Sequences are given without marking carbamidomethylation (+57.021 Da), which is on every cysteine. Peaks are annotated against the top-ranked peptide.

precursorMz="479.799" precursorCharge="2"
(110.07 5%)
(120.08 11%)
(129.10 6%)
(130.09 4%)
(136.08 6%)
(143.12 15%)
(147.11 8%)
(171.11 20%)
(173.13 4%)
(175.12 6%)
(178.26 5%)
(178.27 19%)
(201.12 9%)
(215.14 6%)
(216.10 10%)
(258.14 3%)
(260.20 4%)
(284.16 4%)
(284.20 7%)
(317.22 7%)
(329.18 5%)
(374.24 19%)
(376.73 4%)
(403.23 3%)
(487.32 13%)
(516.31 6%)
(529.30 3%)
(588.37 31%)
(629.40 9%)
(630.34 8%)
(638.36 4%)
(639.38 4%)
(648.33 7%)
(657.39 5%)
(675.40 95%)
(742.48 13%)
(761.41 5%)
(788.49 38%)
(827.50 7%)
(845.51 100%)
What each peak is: 147.11 (y1 +K) | 260.20 (y2 +L) | 317.22 (y3 +G) | 374.24 (y4 +G) | 487.32 (y5 +L) | 588.37 (y6 +T) | 675.40 (y7 +S) | 788.49 (y8 +L) | 845.51 (y9 +G) | 171.11 (b2 +LG) | 284.20 (b3 +L) | 129.10 (y1-H2O) | 130.09 (y1-NH3) | 657.39 (y7-H2O) | 827.50 (y9-H2O) | 143.12 (a2) | 173.13 (int LS-CO) | 201.12 (int LS) | 215.14 (int TL) | 258.14 (int GLS) | 329.18 (int TLGG)
Best match: LGLSTLGGLK
Estimated confidence: almost certain, 99%
Mods: none; Elemental formula: C43H79N11O13; Theoretical neutral mass: 957.5859 Da; Share of listed intensity explained: 76%; Bonds covered: 9 of 9; Protein match: TPD52 like 2 (TPD52L2, A0A8I5NU52); Position in protein: 179-188; Residues whose order the peaks leave open: none

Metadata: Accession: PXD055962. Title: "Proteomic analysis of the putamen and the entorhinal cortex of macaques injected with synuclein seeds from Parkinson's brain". Experimental condition: organism: Papio (baboon). Proteolysis: trypsin. The measurements used Orbitrap Fusion Lumos as the mass spectrometer and HCD for fragmentation.